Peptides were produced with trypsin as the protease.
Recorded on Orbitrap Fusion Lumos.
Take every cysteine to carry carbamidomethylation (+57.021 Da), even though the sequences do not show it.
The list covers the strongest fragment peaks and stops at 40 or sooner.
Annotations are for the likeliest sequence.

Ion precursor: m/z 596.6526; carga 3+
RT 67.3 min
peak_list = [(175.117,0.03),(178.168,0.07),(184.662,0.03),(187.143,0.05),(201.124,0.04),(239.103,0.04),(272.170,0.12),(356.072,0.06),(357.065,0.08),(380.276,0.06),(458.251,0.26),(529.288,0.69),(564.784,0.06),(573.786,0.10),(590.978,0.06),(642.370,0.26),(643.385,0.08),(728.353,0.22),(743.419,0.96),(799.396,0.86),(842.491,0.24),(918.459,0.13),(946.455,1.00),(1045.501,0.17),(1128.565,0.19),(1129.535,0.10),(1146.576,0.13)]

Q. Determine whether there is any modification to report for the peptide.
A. Negative.

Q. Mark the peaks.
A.
mz,ion
175.117,y1
201.124,int(VT)
272.170,y2
458.251,y3
529.288,y4
564.784,b10-H2O 2+
573.786,b10 2+
590.978,parent-NH3 3+
642.370,y5
728.353,b6
743.419,y6
799.396,b7
842.491,y7
918.459,a8
946.455,b8
1128.565,b10-H2O
1129.535,b10-NH3
1146.576,b10

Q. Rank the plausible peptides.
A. ERVDLDAFVTLAWPR - confident, 99%